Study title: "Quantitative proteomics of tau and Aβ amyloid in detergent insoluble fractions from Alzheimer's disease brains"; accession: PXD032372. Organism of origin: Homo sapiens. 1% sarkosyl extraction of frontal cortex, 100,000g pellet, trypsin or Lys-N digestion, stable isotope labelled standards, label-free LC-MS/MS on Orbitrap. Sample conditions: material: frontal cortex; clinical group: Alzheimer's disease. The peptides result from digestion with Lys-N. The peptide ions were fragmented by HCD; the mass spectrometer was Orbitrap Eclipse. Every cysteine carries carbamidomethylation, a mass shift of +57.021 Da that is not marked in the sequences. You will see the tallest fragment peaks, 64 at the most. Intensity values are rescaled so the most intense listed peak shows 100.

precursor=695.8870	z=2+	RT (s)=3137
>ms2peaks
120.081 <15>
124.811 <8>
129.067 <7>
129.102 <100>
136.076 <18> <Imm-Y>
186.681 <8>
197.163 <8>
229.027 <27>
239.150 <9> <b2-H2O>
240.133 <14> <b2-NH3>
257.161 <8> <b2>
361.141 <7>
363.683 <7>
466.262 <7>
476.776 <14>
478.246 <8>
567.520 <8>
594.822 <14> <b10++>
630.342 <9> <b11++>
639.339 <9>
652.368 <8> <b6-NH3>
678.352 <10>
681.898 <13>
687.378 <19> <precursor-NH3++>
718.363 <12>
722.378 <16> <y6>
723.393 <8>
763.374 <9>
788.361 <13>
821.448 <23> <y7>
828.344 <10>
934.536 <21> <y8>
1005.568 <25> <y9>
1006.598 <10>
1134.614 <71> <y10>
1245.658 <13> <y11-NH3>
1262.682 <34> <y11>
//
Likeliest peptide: KQEALVARYEAL
Est. probability: 99%
Elemental formula: C62H103N17O19
Precursor error: -1.6 ppm
Matched intensity: 49%
Bond coverage: 8 of 11
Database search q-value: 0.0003
Protein: Spectrin alpha chain, non-erythrocytic 1 (SPTAN1, Q13813)
Location: 758-769
Observed mass: 1389.759 Da
Residues the ladder does not order: A7-E10